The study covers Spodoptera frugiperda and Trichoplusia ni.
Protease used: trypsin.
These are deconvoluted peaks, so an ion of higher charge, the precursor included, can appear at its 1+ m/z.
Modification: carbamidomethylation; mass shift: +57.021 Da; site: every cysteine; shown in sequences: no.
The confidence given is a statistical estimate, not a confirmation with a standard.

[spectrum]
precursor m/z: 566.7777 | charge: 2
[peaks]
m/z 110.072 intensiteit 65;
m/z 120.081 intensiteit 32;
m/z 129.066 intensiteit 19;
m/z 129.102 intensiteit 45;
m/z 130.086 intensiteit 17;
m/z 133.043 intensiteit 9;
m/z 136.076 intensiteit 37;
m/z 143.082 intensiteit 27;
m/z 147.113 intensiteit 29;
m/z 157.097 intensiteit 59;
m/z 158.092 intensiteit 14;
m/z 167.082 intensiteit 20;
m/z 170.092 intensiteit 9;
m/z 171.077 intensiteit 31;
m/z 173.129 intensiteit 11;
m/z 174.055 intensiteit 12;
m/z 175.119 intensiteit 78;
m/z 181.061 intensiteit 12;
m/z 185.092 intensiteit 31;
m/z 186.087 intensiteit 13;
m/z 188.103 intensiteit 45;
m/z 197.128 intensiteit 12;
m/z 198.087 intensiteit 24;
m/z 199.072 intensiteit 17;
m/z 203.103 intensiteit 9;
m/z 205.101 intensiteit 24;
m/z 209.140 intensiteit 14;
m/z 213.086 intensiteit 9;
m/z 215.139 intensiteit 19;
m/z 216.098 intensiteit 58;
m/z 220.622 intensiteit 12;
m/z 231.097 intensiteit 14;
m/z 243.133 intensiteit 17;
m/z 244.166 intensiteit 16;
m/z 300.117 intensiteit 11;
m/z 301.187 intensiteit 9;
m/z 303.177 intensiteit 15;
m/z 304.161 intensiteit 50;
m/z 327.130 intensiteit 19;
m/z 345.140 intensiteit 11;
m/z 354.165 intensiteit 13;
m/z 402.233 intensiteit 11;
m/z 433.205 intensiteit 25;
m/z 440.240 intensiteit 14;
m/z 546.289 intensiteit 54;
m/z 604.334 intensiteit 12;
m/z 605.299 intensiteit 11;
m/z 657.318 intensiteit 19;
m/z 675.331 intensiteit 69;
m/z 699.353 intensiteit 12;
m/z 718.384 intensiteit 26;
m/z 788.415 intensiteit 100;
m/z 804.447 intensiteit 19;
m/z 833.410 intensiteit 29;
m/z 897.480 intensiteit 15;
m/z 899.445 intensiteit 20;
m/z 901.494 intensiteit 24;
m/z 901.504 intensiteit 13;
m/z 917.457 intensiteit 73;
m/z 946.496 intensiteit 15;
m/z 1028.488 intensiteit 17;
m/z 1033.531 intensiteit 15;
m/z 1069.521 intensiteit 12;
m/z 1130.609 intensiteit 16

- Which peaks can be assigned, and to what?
  175.119 y1 +R
304.161 y2 +E
433.205 y3 +E
546.289 y4 +I
675.331 y5 +E
788.415 y6 +L
917.457 y7 +E
216.098 b2 +NT
345.140 b3 +E
158.092 y1-NH3
657.318 y5-H2O
899.445 y7-H2O
198.087 b2-H2O
199.072 b2-NH3
327.130 b3-H2O
188.103 a2
203.103 internal TE-CO
213.086 internal TE-H2O
215.139 internal EL-CO
231.097 internal TE
243.133 internal EL

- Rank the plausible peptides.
  NTELEIEER, probability 99%

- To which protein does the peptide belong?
  Bumetanide-sensitive sodium-(Potassium)-chloride cotransporter isoform X1 (LOC118273961, A0A9R0DBP2, Spodoptera frugiperda), residues 1020 to 1028 (not unique: other genes encoding it, 1).

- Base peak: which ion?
  That's y6 at m/z 788.415, in other words the last 6 residues (LEIEER), charge 1+.

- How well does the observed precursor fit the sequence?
  Calculated m/z 566.7777 implies an error of +0.1 ppm.

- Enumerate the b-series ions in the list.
  b2 and b3.